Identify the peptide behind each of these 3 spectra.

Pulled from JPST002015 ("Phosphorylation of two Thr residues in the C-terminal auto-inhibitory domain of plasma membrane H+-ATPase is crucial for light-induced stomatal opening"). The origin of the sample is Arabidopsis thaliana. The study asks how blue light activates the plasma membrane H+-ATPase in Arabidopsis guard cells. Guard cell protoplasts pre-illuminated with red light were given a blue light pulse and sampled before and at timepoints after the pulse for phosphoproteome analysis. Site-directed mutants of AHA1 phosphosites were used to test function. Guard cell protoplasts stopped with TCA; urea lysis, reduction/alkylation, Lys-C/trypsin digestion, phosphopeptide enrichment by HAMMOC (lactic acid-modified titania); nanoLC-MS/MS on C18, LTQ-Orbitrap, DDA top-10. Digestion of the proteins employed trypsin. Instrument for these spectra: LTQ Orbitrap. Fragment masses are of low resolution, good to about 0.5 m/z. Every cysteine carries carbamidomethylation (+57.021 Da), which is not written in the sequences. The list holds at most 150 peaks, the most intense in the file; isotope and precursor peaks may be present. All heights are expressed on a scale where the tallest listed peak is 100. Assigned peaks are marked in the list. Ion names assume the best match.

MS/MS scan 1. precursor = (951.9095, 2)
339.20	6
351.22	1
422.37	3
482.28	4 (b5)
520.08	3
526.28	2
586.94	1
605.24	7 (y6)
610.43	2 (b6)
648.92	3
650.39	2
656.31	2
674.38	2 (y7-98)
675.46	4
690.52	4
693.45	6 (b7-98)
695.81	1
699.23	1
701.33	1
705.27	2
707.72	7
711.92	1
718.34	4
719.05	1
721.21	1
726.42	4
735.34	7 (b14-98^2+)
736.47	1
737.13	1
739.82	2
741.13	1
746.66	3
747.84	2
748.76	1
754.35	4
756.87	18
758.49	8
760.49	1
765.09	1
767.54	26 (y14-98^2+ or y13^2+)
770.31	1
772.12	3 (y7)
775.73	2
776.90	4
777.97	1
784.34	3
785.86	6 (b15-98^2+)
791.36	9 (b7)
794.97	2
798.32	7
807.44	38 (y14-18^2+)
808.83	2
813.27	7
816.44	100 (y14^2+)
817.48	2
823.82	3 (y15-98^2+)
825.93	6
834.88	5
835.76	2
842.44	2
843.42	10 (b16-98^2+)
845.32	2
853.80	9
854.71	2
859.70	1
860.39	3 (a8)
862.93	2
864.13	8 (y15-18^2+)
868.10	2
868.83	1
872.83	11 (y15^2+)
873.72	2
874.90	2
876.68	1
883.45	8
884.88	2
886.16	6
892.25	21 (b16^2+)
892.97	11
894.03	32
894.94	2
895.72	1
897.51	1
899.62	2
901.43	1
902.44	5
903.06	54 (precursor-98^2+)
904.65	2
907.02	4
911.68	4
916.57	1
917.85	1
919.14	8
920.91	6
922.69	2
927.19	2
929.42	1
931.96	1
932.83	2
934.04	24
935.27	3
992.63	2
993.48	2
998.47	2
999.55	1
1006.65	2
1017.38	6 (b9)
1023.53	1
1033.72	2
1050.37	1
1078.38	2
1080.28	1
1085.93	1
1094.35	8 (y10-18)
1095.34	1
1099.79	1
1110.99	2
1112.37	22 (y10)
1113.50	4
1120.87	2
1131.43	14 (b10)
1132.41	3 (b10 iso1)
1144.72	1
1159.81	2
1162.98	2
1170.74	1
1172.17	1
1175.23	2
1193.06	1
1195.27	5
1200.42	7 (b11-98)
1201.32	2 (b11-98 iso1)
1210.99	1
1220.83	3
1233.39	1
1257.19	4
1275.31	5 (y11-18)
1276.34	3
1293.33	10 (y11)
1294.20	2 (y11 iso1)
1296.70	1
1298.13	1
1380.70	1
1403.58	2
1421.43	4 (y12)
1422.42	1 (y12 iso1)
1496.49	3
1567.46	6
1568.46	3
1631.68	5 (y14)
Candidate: SALPLKT(ph)PENS(ph)PTATDT (0.99)

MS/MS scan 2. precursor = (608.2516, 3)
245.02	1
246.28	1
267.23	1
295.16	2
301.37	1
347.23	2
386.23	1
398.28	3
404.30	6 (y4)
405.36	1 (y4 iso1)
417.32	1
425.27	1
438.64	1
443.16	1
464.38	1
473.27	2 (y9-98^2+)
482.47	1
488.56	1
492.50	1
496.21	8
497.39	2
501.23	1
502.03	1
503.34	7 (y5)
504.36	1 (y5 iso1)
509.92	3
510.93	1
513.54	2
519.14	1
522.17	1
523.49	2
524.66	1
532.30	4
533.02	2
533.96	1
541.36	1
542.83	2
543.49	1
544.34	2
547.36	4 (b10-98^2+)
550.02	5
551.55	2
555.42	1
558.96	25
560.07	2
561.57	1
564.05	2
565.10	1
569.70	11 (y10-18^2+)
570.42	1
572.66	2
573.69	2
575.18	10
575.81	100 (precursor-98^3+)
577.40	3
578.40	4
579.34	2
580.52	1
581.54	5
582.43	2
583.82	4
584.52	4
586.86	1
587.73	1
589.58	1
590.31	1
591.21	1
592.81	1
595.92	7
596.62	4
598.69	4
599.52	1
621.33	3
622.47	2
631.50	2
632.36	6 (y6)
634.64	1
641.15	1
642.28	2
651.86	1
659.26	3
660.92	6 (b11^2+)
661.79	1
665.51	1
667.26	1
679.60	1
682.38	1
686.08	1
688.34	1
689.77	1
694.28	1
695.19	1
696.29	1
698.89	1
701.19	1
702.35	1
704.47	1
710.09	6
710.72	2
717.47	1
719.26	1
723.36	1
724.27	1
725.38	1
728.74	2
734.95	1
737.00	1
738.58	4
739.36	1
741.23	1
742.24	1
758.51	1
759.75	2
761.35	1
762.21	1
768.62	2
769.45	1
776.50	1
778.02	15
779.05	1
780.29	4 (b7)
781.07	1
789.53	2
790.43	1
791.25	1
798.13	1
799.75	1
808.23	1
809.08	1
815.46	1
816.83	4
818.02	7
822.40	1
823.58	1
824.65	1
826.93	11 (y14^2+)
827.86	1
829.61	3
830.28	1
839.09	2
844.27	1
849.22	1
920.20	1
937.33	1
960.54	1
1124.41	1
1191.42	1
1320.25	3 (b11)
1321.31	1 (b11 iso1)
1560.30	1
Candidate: AVVDS(ph)DLS(ph)DEEVGTVK (0.99)

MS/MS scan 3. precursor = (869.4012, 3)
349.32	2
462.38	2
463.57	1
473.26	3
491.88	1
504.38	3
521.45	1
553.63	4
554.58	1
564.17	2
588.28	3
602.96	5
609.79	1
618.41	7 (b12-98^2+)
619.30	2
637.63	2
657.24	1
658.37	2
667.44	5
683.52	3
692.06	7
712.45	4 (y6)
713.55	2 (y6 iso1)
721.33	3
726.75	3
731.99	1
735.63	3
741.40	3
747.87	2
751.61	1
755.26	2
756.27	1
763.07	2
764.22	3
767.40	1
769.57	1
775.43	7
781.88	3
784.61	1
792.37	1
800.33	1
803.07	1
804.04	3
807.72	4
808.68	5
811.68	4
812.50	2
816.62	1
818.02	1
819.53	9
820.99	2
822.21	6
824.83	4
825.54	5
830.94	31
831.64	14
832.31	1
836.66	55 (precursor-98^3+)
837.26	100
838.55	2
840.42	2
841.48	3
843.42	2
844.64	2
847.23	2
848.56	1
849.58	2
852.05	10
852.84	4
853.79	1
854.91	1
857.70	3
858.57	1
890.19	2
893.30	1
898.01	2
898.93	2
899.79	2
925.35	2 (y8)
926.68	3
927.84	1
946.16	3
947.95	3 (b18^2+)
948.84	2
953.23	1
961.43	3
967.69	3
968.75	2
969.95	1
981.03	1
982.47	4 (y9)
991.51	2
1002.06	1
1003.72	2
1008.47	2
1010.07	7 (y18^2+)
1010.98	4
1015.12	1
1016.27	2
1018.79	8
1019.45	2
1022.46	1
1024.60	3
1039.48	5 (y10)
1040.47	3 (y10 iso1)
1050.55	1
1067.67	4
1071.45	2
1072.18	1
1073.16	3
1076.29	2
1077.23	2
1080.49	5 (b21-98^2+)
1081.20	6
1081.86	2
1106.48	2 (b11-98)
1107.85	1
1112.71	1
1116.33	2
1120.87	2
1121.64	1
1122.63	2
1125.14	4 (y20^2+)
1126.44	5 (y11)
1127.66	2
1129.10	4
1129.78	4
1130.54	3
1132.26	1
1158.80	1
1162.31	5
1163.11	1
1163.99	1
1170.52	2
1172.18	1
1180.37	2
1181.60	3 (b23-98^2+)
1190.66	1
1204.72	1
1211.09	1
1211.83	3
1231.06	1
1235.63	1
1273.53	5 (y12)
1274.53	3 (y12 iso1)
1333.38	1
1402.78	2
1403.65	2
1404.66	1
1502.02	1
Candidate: GKGDDDS(ph)VHNVEFSGGNVHLITTK (0.99)